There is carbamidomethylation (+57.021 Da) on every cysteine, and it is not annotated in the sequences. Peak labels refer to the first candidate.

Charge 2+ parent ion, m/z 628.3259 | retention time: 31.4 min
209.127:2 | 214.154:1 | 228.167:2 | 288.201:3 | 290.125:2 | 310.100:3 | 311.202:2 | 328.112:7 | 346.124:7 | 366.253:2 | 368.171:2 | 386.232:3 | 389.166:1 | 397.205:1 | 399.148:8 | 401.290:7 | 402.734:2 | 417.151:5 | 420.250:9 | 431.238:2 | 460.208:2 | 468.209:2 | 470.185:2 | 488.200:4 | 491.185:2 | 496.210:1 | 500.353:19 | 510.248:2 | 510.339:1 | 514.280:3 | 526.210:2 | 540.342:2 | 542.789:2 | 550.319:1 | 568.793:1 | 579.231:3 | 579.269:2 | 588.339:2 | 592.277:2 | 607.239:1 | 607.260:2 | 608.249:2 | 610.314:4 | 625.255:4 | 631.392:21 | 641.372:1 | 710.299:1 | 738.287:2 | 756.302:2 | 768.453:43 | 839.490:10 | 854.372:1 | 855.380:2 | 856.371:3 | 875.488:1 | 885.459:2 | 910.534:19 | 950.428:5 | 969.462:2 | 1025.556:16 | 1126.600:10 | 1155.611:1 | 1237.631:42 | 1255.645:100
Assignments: {"1255.645": "p", "768.453": "y6", "631.392": "y5", "910.534": "y8", "500.353": "y4", "1025.556": "y9", "1126.600": "y10", "839.490": "y7", "420.250": "y7^2", "399.148": "b4-H2O", "346.124": "b3", "328.112": "b3-H2O", "401.290": "y3", "950.428": "b9-H2O", "625.255": "b6", "488.200": "b5", "288.201": "y2", "855.380": "b8", "756.302": "b7", "738.287": "b7-H2O", "470.185": "b5-H2O", "607.239": "b6-H2O"}
Peptide candidates:
1. ETDAAHMVLLR - almost certain, 99%
Modified residues: none | Chemical formula: C53H90N16O17S | Matched intensity: 71% | Protein's organism: Caulobacter vibrioides | Neutral mass: 1254.637 Da

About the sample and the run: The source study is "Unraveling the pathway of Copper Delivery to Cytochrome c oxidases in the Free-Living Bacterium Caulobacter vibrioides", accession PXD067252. The sample analysed here came from Caulobacter vibrioides NA1000. Conditions of this sample: strain: NA1000; material: whole cells. The proteins were cleaved with trypsin. Spectra from timsTOF Pro.